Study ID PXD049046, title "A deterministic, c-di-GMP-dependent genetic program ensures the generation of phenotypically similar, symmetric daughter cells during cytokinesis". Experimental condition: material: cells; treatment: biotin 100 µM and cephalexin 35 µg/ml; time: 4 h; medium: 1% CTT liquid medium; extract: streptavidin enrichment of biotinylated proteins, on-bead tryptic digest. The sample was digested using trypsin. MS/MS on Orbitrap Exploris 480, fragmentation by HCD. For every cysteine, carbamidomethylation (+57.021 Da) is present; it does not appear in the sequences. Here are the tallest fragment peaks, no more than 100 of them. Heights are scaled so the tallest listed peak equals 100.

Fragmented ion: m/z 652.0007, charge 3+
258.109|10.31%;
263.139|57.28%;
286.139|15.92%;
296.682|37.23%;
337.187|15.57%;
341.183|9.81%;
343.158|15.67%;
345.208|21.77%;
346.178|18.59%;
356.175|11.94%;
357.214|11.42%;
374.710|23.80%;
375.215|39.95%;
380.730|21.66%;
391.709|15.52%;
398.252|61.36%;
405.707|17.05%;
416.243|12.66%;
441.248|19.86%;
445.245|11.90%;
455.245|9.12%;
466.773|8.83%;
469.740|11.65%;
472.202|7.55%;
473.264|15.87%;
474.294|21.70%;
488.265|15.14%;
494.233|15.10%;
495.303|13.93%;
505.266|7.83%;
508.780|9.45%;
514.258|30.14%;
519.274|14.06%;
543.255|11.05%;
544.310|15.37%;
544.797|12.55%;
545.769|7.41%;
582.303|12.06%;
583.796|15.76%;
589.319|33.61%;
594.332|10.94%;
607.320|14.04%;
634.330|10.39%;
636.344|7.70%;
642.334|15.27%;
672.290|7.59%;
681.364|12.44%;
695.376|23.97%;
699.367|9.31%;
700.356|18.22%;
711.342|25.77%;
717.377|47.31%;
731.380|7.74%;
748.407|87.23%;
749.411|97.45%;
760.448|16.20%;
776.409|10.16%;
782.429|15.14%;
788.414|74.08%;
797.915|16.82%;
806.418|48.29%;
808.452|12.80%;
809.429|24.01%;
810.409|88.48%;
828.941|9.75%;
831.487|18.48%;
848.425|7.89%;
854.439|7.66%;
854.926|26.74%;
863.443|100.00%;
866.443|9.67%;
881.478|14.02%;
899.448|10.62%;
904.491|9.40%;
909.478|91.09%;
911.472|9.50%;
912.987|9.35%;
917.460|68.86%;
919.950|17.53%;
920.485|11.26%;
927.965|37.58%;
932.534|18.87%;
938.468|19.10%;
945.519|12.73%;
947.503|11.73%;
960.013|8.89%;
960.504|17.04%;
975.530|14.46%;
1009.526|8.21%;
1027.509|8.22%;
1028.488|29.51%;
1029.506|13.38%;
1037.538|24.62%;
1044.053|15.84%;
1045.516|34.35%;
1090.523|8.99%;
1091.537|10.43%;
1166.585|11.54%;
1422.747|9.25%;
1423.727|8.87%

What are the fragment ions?
| m/z | ion |
|---|---|
| 258.109 | internal QE |
| 343.158 | b3 |
| 356.175 | b6^2+ |
| 357.214 | y3-H2O |
| 405.707 | b7^2+ |
| 455.245 | b8^2+ |
| 472.202 | internal QDVE |
| 474.294 | y4 |
| 514.258 | y9-H2O^2+ |
| 519.274 | b9^2+ |
| 583.796 | b10^2+ |
| 589.319 | y5 |
| 699.367 | y6-H2O |
| 700.356 | y6-NH3 |
| 711.342 | b6 |
| 717.377 | y6 |
| 788.414 | y7 |
| 797.915 | y14-NH3^2+ |
| 806.418 | y14^2+ |
| 810.409 | b7 |
| 854.439 | y15-H2O^2+ |
| 863.443 | y15^2+ |
| 899.448 | y8-H2O |
| 909.478 | b8 |
| 917.460 | y8 |
| 927.965 | y16^2+ |
| 1027.509 | y9-H2O |
| 1028.488 | y9-NH3 |
| 1037.538 | b9 |
| 1045.516 | y9 |
| 1166.585 | b10 |

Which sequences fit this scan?
VENPRDVVQEAQDVEVK (near certain)

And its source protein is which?
Small ribosomal subunit protein bS1 (BHS09_18710, A0A4Y6CGN8), residues 504 to 520.

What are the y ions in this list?
y4, y5, y6, y7, y8, y9, y14, y15 and y16.

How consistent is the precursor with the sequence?
The theoretical m/z is 652.0007, which gives an error of 0.0 ppm.